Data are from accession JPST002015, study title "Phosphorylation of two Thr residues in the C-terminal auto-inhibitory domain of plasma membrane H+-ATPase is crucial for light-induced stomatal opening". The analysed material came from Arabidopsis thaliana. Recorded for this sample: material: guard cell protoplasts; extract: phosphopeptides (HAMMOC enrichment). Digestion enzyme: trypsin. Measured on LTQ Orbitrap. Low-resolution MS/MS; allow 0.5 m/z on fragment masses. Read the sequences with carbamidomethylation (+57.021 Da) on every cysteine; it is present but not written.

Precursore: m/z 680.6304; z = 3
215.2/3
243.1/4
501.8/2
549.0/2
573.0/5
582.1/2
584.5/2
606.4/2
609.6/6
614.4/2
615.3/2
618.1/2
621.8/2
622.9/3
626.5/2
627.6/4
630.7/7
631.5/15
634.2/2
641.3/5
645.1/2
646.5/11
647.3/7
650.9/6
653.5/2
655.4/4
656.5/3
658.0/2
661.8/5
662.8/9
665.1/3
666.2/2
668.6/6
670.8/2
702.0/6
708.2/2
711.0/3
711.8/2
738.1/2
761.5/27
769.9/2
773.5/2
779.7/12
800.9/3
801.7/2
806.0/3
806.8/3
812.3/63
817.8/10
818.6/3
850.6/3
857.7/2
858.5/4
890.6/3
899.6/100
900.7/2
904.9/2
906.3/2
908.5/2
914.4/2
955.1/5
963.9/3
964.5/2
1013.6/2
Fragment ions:
646.5 → y12^2+
711.0 → y13^2+
761.5 → y14^2+
817.8 → y15^2+
899.6 → y16^2+
963.9 → y17^2+
243.1 → b2
812.3 → y6-NH3
661.8 → y13-H3PO4^2+
Sequences that fit: {"IEYITEFGGGSGDM[+15.9949]RS[+79.9663]PK": "60%", "IEYITEFGGGS[+79.9663]GDM[+15.9949]RSPK": "25%"}
Measured neutral mass: 2038.869 Da